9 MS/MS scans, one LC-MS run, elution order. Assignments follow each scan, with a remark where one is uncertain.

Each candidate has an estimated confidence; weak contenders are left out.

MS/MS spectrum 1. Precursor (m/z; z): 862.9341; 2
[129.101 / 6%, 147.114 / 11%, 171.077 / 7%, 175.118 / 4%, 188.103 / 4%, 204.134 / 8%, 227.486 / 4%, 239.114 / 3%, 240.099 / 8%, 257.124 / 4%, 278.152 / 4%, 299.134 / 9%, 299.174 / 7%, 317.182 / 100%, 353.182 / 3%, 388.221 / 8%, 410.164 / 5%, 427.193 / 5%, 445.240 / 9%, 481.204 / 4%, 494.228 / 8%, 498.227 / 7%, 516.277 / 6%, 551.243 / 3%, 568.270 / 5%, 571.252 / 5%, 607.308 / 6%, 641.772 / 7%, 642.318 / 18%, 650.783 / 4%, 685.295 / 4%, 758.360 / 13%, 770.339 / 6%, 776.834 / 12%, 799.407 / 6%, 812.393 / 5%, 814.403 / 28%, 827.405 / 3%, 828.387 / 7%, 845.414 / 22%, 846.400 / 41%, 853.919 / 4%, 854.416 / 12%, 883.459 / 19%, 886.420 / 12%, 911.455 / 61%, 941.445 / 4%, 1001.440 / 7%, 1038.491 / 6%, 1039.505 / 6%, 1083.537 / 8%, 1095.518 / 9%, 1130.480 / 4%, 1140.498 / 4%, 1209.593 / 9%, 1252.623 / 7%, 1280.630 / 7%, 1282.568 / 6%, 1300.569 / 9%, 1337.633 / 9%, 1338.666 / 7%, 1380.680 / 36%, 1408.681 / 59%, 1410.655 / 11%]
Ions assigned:
147.114,y(1)
204.134,y(2)
317.182,y(3)
388.221,y(4)
445.240,y(5)
516.277,y(6)
814.403,y(9)
1083.537,y(12)
642.318,b(6)
812.393,b(8)
911.455,b(9)
1209.593,b(12)
1280.630,b(13)
1337.633,b(14)
1408.681,b(15)
129.101,y(1)-H2O
883.459,a(9)
1252.623,a(13)
1380.680,a(15)
853.919,precursor-H2O²⁺
854.416,precursor-NH3²⁺
171.077,P(+15.99)G internal
257.124,GQA internal
299.134,P(+15.99)GQ internal
427.193,P(+15.99)GQAG internal
498.227,P(+15.99)GQAGA internal
568.270,P(+15.99)GVP(+15.99)GQ internal
Best match: RGELGEP(+15.99)GVP(+15.99)GQAGAP(+15.99)GK (moderate)

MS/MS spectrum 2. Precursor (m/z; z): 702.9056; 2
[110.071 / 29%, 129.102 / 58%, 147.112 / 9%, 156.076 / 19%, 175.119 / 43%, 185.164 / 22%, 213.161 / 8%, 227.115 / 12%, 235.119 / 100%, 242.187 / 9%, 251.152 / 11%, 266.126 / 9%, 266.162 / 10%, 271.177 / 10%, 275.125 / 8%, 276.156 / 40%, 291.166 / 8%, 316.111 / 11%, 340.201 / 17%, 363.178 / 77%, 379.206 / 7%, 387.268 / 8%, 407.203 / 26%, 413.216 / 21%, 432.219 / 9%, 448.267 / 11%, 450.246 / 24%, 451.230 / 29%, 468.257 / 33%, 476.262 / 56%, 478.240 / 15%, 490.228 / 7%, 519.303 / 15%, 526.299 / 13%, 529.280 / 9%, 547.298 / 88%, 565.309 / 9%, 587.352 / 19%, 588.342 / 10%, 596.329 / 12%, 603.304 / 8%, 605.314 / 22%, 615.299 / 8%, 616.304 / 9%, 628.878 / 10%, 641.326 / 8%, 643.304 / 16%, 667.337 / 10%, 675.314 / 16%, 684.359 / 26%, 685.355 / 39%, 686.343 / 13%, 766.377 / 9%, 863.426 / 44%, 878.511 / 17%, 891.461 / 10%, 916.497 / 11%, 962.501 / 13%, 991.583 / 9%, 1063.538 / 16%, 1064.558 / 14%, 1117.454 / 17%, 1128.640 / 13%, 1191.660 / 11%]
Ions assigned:
276.156,y(2)
413.216,y(3)
526.299,y(4)
641.326,y(5)
891.461,y(7)
962.501,y(8)
1063.538,y(9)
1191.660,y(10)
596.329,y(10)²⁺
213.161,b(2)
878.511,b(8)
991.583,b(9)
1128.640,b(10)
628.878,b(11)²⁺
185.164,a(2)
110.071,imm(H)
Best match: VLKTAHIDIHKE picked at isotope +1 (very high)

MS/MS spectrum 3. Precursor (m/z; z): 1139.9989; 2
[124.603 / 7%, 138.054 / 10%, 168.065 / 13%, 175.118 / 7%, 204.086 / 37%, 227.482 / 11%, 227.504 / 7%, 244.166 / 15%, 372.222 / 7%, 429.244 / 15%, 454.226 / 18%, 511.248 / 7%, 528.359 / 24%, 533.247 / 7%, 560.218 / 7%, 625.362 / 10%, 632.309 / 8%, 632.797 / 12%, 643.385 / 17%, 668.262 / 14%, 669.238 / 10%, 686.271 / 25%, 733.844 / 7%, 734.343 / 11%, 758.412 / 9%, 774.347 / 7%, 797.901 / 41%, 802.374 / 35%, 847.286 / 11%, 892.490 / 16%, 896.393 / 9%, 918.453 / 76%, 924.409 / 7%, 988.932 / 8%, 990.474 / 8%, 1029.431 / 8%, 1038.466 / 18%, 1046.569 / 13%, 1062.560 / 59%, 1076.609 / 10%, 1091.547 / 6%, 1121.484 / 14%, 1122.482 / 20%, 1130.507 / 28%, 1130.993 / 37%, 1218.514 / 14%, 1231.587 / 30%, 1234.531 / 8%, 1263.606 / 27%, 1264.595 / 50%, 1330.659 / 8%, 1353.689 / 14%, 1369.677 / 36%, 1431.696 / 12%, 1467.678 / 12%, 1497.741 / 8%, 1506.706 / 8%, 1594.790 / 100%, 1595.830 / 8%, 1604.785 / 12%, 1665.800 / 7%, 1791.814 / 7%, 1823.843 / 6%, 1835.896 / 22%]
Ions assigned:
244.166,y(2)
528.359,y(4)
643.385,y(5)
758.412,y(6)
1231.587,y(10)
1330.659,y(11)
1431.696,y(12)
802.374,y(14)²⁺
924.409,y(16)²⁺
988.932,y(17)²⁺
1038.466,y(18)²⁺
560.218,b(5)
847.286,b(8)
1130.993,precursor-NH3²⁺
Best match: SDVEEDGDTVSQEEDDRKPK picked at isotope +1 (very high)

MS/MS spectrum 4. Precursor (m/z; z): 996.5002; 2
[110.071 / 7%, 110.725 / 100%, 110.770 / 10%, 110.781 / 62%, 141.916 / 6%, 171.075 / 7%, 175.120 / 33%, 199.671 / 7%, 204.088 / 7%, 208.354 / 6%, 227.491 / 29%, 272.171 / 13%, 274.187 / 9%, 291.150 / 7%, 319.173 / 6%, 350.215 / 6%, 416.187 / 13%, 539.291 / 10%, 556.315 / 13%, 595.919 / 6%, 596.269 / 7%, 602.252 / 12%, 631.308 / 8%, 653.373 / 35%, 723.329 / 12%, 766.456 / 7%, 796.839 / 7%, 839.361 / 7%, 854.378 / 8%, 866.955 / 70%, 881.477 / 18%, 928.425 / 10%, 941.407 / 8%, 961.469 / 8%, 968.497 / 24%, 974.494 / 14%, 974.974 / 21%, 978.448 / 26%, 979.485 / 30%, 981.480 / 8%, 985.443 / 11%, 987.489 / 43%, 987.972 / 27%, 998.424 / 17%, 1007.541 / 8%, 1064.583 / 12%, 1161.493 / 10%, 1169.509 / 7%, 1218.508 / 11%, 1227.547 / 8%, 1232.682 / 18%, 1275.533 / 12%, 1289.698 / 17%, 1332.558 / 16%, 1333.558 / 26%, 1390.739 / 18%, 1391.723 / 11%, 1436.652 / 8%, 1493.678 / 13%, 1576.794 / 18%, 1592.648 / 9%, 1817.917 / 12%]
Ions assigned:
175.120,y(1)
556.315,y(6)
766.456,y(8)
1064.583,y(12)
1232.682,y(14)
1289.698,y(15)
1390.739,y(16)
1576.794,y(18)
866.955,y(19)²⁺
416.187,b(4)
602.252,b(6)
928.425,b(10)
985.443,b(11)
1169.509,b(13)
1436.652,b(16)
1493.678,b(17)
539.291,y(6)-NH3
839.361,b(9)-H2O
987.489,precursor-H2O²⁺
987.972,precursor-NH3²⁺
Best match: SGDRGETGPAGP(+15.99)AGPIGPVGAR (moderate)

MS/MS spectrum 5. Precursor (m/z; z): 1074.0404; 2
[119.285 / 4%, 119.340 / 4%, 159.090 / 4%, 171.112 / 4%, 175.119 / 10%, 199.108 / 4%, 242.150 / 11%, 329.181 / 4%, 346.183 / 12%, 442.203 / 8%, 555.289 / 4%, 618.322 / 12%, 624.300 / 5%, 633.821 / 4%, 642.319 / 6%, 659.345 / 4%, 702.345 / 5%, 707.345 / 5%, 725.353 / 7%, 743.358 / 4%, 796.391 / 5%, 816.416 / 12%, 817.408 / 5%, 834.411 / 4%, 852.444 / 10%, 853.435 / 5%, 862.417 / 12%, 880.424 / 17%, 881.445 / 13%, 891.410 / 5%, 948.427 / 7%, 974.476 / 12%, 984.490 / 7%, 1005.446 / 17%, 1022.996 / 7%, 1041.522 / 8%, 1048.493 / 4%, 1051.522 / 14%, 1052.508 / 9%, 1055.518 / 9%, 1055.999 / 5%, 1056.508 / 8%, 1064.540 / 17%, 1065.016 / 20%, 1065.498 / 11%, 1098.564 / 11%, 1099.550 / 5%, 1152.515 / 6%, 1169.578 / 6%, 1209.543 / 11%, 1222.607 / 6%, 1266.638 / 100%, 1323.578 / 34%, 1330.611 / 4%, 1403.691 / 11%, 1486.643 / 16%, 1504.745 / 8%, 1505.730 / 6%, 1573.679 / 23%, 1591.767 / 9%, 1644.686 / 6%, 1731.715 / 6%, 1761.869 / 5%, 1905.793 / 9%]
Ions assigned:
175.119,y(1)
618.322,y(6)
816.416,y(8)
984.490,y(10)
1041.522,y(11)
1098.564,y(12)
1169.578,y(13)
1266.638,y(14)
633.821,y(14)²⁺
1403.691,y(15)
702.345,y(15)²⁺
1504.745,y(16)
1591.767,y(17)
796.391,y(17)²⁺
1761.869,y(19)
881.445,y(19)²⁺
974.476,y(20)²⁺
1022.996,y(21)²⁺
199.108,b(2)
442.203,b(4)
555.289,b(5)
642.319,b(6)
743.358,b(7)
880.424,b(8)
1048.493,b(10)
624.300,b(6)-H2O
725.353,b(7)-H2O
862.417,b(8)-H2O
171.112,a(2)
1064.540,precursor-H2O²⁺
1065.016,precursor-NH3²⁺
159.090,imm(W)
Best match: TPWGLSTHPAGGPAPTPSTGTR picked at isotope +1 (very high)

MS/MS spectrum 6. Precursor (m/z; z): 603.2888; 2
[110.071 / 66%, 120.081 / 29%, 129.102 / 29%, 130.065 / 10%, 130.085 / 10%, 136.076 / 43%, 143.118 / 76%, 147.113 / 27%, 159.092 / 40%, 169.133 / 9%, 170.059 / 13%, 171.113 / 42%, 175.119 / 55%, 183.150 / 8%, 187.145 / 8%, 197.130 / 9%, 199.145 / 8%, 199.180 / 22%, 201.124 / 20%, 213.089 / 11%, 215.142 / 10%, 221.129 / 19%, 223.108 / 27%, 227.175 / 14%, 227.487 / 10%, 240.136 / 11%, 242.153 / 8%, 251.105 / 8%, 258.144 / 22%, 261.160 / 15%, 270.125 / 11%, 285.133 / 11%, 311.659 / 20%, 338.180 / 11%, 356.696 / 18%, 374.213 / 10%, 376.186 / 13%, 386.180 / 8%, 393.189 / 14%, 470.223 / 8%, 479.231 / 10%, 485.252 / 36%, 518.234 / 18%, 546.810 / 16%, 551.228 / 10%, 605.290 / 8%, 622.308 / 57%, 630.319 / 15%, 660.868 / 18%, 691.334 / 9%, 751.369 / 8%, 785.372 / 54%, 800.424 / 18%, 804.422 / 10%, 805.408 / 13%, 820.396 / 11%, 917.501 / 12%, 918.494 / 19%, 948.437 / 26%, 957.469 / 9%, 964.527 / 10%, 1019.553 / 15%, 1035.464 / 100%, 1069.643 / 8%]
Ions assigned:
175.119,y(1)
338.180,y(2)
485.252,y(3)
622.308,y(4)
311.659,y(4)²⁺
785.372,y(5)
393.189,y(5)²⁺
948.437,y(6)
1035.464,y(7)
518.234,y(7)²⁺
171.113,b(2)
258.144,b(3)
240.136,b(3)-H2O
143.118,a(2)
285.133,HF internal
551.228,SYYH internal
110.071,imm(H)
120.081,imm(F)
136.076,imm(Y)
Best match: AVSYYHFYR (very high)

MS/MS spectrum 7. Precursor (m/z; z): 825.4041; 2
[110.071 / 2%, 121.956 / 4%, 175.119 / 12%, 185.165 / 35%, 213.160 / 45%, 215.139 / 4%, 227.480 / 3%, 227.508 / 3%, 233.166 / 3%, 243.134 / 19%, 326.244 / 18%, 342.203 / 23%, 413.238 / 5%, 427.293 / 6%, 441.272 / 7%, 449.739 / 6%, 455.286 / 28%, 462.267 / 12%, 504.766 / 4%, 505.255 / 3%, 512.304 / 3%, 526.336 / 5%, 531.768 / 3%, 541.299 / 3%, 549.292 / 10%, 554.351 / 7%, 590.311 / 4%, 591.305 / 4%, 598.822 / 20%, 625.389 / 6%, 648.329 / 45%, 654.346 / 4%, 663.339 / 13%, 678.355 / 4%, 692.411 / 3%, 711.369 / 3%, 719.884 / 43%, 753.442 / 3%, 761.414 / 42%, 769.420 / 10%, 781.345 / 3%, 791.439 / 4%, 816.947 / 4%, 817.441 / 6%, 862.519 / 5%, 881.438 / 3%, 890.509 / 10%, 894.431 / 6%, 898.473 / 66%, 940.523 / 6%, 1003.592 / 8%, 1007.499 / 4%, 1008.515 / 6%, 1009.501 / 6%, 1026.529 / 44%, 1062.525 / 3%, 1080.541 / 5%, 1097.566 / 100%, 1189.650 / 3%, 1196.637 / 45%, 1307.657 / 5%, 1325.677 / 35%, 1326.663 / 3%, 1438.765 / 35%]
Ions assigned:
175.119,y(1)
781.345,y(6)
894.431,y(7)
1007.499,y(8)
233.166,a(2)
110.071,imm(H)
Best match: FIEDHLLSNEEFR picked at isotope +1 (low)

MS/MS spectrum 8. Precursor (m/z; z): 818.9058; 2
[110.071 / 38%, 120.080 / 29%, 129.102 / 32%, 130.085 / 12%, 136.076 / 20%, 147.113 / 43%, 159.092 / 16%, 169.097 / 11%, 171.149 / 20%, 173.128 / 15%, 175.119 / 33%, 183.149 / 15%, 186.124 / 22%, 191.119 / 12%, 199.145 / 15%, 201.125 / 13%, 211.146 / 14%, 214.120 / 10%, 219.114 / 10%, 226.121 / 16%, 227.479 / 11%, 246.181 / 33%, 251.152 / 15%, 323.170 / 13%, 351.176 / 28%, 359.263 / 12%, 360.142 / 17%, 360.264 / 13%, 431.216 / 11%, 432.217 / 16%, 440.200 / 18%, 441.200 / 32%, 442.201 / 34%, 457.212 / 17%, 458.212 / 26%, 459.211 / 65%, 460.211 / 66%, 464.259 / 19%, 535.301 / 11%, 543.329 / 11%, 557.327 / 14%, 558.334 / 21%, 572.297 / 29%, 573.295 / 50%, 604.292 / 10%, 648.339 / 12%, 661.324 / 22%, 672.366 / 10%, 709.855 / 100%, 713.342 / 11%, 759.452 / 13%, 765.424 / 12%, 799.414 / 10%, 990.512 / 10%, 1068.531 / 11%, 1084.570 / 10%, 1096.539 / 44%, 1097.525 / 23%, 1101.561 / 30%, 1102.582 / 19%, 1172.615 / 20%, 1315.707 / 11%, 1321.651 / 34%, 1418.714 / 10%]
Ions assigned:
147.113,y(1)
246.181,y(2)
1096.539,y(9)
1321.651,y(11)
661.324,y(11)²⁺
1418.714,y(12)
709.855,y(12)²⁺
219.114,b(2)
129.102,y(1)-H2O
130.085,y(1)-NH3
604.292,y(10)-NH3²⁺
191.119,a(2)
323.170,PPQ internal
120.080,imm(F)
159.092,imm(W)
Best match: FAPPQPAEPWTFVK + a sodium ion in place of a proton (+21.982 Da) (site open) (low)

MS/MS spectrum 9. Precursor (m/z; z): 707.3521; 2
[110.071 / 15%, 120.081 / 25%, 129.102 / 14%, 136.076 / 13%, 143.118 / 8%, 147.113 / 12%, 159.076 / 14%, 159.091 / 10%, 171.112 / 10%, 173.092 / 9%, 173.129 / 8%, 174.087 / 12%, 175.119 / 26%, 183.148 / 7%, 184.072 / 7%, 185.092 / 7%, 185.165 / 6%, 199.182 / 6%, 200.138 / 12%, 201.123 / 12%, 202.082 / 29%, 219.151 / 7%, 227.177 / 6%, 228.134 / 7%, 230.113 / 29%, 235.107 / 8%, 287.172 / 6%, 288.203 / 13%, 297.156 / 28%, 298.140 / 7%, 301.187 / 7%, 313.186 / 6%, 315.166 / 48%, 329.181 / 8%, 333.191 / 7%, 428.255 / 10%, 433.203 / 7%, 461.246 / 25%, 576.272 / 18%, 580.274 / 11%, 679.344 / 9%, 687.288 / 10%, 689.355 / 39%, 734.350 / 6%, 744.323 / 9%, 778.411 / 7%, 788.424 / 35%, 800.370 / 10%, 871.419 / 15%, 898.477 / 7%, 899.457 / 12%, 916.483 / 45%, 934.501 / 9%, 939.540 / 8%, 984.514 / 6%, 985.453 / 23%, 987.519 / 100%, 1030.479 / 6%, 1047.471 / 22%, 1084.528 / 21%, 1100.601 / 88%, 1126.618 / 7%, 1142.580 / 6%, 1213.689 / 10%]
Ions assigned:
175.119,y(1)
687.288,y(5)
800.370,y(6)
871.419,y(7)
985.453,y(8)
1084.528,y(9)
159.076,b(2)
230.113,b(3)
329.181,b(4)
428.255,b(5)
301.187,a(4)
136.076,imm(Y)
Best match: SAAVVNAISMYMR picked at isotope +1 (very high)

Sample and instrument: Species sampled: Bos taurus. The protease here was trypsin. Run on Q Exactive HF, fragmented with HCD.